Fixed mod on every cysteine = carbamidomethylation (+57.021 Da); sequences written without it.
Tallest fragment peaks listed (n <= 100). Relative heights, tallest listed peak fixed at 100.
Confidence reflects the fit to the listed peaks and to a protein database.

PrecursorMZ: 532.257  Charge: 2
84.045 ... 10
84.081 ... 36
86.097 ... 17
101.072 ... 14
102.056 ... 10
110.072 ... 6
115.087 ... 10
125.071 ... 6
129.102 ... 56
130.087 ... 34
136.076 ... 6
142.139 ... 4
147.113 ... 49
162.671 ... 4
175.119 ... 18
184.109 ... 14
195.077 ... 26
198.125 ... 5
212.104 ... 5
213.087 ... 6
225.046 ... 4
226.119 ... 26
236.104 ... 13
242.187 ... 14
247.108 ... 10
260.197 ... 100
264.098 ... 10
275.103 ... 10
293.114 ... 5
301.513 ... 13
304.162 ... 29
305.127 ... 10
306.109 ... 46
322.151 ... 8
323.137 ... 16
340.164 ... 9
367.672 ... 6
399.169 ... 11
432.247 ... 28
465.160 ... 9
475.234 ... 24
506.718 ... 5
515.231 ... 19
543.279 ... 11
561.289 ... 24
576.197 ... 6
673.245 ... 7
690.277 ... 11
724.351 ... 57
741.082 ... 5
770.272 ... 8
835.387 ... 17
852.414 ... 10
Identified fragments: 147.113 is y1 +K, 260.197 is y2 +L, 432.247 is y4 +GD, 561.289 is y5 +E, 724.351 is y6 +Y, 852.414 is y7 +Q, 475.234 is y8++ +P, 212.104 is b2 +NP, 340.164 is b3 +Q, 129.102 is y1-H2O, 130.087 is y1-NH3, 242.187 is y2-H2O, 543.279 is y5-H2O, 835.387 is y7-NH3, 195.077 is b2-NH3, 322.151 is b3-H2O, 323.137 is b3-NH3, 184.109 is a2, 198.125 is int(PQ-CO), 226.119 is int(PQ), 275.103 is int(YE-H2O), 293.114 is int(YE), 465.160 is int(YEGD), 690.277 is int(PQYEGD), 84.045 is Imm-E-H2O, 84.081 is Imm-K-NH3, 86.097 is Imm-L/I, 101.072 is Imm-Q, 102.056 is Imm-E, 136.076 is Imm-Y
Sequence: NPQYEGDLK, very strong
Molecular formula: C46H70N12O17; Explained intensity: 72%; Bonds covered: 7 of 8; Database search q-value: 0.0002; Neutral mass: 1062.499 Da; Order taken from the database: G6-D7

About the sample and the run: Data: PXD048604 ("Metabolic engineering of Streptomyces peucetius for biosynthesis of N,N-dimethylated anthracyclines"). The analysed material came from Streptomyces peucetius subsp. caesius. The enzyme used for digestion was trypsin. Fragment spectra were generated by HCD and measured on Q Exactive HF.